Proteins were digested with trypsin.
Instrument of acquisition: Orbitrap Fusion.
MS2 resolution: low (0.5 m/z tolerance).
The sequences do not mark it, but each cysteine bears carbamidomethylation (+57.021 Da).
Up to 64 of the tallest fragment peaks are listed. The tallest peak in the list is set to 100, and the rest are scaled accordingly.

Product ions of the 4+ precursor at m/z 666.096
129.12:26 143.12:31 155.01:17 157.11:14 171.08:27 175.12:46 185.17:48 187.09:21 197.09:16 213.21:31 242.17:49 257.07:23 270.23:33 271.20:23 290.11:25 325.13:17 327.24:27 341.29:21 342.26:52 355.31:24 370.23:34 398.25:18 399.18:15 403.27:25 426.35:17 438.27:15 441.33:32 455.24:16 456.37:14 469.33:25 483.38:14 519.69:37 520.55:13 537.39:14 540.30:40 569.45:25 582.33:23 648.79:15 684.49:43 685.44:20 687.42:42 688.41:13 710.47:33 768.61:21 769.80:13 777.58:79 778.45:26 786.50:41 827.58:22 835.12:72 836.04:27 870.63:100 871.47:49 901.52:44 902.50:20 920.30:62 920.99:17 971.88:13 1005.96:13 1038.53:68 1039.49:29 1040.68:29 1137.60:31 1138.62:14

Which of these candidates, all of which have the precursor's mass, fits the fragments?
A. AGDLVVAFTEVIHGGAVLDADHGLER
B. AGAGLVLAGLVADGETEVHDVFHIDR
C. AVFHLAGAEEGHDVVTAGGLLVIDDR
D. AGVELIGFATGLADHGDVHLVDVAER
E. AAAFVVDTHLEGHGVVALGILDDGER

B, peptide AGAGLVLAGLVADGETEVHDVFHIDR. In terms of matched b and y ions, the counts are 10 for A, 25 for B, 5 for C, 8 for D and 5 for E.

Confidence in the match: 99%
Explained peaks: b2 129.12, y1-H2O 157.11, y1 175.12, b4 257.07, y2 290.11, b5 370.23, y3 403.27, b6 469.33, y4 540.30, y9++ 569.45, b7 582.33, y11++ 684.49, y5 687.42, y5 isotope 688.41, b9 710.47, y13++ 777.58, y6 786.50, y14++ 835.12, y15++ 870.63, y7 901.52, y7 isotope 902.50, y16++ 920.30, y8 1038.53, y8 isotope 1039.49, y19++ 1040.68, y9 1137.60, y9 isotope 1138.62